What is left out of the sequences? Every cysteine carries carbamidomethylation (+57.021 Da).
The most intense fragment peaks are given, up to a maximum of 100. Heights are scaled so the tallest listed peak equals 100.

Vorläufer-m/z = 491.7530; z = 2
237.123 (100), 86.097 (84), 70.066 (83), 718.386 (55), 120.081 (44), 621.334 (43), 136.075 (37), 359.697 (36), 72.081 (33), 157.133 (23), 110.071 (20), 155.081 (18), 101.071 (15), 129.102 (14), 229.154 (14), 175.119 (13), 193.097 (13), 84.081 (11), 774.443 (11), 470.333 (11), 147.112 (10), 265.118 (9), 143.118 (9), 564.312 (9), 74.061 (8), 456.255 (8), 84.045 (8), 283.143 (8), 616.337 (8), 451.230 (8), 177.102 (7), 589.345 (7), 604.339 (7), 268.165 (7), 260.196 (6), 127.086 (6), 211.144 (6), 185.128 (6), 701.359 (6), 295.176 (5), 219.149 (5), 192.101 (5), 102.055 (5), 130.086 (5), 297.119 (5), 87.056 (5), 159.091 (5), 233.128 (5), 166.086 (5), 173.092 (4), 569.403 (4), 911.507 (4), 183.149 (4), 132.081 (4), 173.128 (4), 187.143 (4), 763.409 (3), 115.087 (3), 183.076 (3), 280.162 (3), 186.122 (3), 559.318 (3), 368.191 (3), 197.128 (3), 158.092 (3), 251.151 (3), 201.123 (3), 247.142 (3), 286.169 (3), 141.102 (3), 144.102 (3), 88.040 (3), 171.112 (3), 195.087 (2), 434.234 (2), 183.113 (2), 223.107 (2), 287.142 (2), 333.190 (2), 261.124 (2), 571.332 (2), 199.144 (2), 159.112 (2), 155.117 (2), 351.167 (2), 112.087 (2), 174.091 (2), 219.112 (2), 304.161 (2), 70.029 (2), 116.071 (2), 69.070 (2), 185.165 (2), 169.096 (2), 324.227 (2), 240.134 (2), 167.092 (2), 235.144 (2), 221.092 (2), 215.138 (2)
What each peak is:
y2 +RE 304.161
y3 +F 451.230
y4 +L 564.312
y5 +G 621.334
y6 +P 718.386
y6²⁺ 359.697
b2 +TY 265.118
y6-NH3 701.359
a1 74.061
a2 237.123
internal-PG-CO 127.086
internal-GL-CO 143.118
internal-PG 155.081
internal-GL 171.112
internal-YP-CO 233.128
internal-YP 261.124
internal-PGL 268.165
internal-PGLFR 571.332
immonium P 70.066
immonium E-H2O 84.045
immonium L/I 86.097
immonium E 102.055
immonium R-NH3 112.087
immonium F 120.081
immonium Y 136.075
Best hit: TYPGLFRE
Probability correct: 0.98
Calculated monoisotopic mass: 981.4920 Da
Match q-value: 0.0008
Protein's organism: Phaeodactylum tricornutum
Neutral mass: 981.491 Da

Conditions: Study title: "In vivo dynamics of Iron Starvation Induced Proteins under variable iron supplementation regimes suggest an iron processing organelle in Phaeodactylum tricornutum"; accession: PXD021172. Source organism: Phaeodactylum tricornutum. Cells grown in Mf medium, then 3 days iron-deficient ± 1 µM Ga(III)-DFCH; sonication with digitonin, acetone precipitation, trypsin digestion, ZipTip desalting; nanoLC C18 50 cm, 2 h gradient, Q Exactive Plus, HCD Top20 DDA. Experimental condition: material: cells. Digestion enzyme: trypsin. MS instrument: Q Exactive Plus.